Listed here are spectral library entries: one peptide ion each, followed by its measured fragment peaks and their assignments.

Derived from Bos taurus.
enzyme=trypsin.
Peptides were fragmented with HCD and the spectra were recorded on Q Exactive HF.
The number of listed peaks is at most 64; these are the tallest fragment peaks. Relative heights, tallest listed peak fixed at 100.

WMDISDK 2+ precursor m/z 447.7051
143.117 6
144.081 9
147.113 43 y1
149.023 16
149.044 10
149.070 16
158.092 11
159.077 9
159.091 77 W immonium
160.076 11
170.045 8
170.060 100
175.119 38
183.149 6
186.088 8
188.073 27
201.123 19
213.087 17
215.140 12
216.542 40
216.568 13
218.099 7
225.101 12
233.096 51
237.123 8
244.063 6
247.075 7
261.090 56
262.140 17 y2
273.107 8
288.203 17
290.130 8 a2
292.163 6
302.088 6
304.102 12
305.156 7
310.177 53
319.111 7
326.171 11
342.014 6
343.017 15
349.172 37 y3
359.028 10
360.028 11
361.026 42
369.263 7
376.151 10
387.274 6
416.125 6
420.234 14
425.205 7
429.307 12
439.190 7 parent-NH3 2+
462.255 26 y4
522.253 52
528.326 6
547.305 11
570.338 6
577.282 41 y5
585.294 11
635.339 32
708.321 44 y6
746.353 6
764.375 17
Confidence in the match: 99%